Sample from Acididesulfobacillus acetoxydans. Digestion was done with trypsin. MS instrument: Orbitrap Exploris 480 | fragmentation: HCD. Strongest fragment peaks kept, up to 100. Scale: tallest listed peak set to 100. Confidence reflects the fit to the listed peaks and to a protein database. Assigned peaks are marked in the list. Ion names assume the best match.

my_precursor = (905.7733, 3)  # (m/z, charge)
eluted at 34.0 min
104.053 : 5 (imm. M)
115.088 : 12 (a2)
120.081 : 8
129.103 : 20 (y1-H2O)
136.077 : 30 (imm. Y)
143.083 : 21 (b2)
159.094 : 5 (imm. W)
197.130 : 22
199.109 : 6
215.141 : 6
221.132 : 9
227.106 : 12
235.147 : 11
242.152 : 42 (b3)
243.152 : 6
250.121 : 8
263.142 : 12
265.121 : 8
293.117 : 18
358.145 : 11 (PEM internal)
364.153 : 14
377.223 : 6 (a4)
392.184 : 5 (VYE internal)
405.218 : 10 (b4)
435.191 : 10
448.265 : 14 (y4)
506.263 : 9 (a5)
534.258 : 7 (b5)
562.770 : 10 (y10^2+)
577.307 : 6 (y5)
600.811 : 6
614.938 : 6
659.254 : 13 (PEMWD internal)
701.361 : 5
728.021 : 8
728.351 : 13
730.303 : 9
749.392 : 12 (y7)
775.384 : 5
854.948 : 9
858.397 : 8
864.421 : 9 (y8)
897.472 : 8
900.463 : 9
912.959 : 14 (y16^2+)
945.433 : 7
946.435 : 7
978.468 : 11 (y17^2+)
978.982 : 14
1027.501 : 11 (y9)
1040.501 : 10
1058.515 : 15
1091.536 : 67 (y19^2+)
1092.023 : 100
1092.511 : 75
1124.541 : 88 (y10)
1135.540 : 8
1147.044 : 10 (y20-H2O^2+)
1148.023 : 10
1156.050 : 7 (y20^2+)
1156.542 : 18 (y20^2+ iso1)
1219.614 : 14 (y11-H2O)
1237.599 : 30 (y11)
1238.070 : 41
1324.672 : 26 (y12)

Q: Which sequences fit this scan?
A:
1. AAVYEPEMWDAKSLPYDTAEMGLK [90%]

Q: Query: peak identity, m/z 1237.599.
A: m/z 1237.599, ion y11, the last 11 residues (LPYDTAEMGLK), charge 1+.

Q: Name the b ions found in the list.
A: b2, b3, b4 and b5.

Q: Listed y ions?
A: y4, y5, y7, y8, y9, y10, y11, y12, y16, y17, y19 and y20.